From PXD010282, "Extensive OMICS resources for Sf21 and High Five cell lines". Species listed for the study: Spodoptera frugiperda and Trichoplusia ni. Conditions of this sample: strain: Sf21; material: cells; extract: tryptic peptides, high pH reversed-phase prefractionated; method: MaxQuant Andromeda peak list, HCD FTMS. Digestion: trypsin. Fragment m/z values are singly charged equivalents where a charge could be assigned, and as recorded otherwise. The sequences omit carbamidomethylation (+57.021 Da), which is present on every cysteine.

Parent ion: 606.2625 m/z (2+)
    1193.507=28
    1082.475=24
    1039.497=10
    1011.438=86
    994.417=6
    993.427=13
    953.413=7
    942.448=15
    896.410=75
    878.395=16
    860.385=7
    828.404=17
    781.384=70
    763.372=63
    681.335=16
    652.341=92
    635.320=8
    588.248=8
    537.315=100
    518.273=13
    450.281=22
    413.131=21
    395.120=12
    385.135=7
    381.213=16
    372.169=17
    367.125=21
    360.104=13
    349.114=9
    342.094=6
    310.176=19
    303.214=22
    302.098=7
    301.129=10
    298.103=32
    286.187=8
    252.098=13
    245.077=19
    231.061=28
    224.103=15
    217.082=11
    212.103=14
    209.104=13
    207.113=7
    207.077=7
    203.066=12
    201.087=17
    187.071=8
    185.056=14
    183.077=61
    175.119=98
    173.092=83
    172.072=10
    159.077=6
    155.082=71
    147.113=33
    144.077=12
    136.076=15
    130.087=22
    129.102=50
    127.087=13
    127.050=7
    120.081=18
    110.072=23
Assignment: EADDEDSFKR (secure, 99%)
Modifications: none; Monoisotopic mass: 1210.5102 Da; Observed mass: 1210.510 Da
Peak labels: 175.119 y1, 303.214 y2, 450.281 y3, 537.315 y4, 652.341 y5, 781.384 y6, 896.410 y7, 1011.438 y8, 1082.475 y9, 201.087 b2, 286.187 y2-NH3, 635.320 y5-NH3, 763.372 y6-H2O, 878.395 y7-H2O, 993.427 y8-H2O, 994.417 y8-NH3, 183.077 b2-H2O, 298.103 b3-H2O, 413.131 b4-H2O, 173.092 a2, 159.077 internal-AD-CO, 185.056 internal-DS-H2O, 187.071 internal-AD, 203.066 internal-DS, 217.082 internal-DE-CO, 231.061 internal-DD, 245.077 internal-DE, 302.098 internal-ADD, 342.094 internal-DDE-H2O, 360.104 internal-DDE, 120.081 Imm-F